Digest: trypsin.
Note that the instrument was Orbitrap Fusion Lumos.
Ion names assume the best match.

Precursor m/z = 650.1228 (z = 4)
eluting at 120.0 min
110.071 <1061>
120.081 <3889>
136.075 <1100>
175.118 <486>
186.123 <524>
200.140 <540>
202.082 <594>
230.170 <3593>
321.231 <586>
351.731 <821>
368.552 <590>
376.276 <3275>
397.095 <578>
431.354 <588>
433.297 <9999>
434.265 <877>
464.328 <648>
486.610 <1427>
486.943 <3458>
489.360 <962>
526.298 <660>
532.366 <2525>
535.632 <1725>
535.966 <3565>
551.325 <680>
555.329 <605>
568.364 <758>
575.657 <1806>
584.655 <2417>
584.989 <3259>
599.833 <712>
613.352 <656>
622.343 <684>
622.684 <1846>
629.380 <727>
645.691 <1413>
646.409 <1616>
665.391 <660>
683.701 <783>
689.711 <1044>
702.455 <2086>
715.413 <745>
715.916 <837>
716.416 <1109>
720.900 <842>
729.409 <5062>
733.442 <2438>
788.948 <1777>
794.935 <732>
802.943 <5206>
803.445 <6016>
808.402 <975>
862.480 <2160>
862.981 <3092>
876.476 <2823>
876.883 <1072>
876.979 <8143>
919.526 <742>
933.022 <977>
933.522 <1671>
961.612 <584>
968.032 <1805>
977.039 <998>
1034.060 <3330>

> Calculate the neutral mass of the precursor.
It comes to 2596.462 Da, via (m/z − 1.00728) × 4.

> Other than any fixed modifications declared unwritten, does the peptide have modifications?
Yes. Modification list: a TMT 6/10/11-plex tag on the N-terminus, a TMT 6/10/11-plex tag on K1 and a TMT 6/10/11-plex tag on K16.

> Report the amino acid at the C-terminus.
That is lysine (K).

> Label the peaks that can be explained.
y1 +K(+229.16): 376.276
y2 +G: 433.297
y3 +V: 532.366
y4 +N: 646.409
y5 +S: 733.442
b2 +(+229.16)-K(+229.16)D: 702.455
b2(2+): 351.731
b5(2+) +QRD: 551.325
b8(2+) +NLE: 729.409
b8(3+): 486.610
b9(2+) +F: 802.943
b9(3+): 535.632
b10(2+) +F: 876.476
b10(3+): 584.655
b11(2+) +L: 933.022
b11(3+): 622.343
y4-17: 629.380
y5-17: 716.416
b6-17(2+): 599.833
b8-17(2+): 720.900
b12-17(2+): 968.032
int(SN): 202.082
immonium F: 120.081
whole tag: 230.170
b10(3+) M+1: 584.989
b9(2+) M+1: 803.445
b11(2+) M+1: 933.522

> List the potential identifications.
{"(+229.16)-K(+229.16)DQRDNLEFFLSNVGK(+229.16)": 0.99}

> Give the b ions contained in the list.
b2, b5, b8, b9, b10 and b11.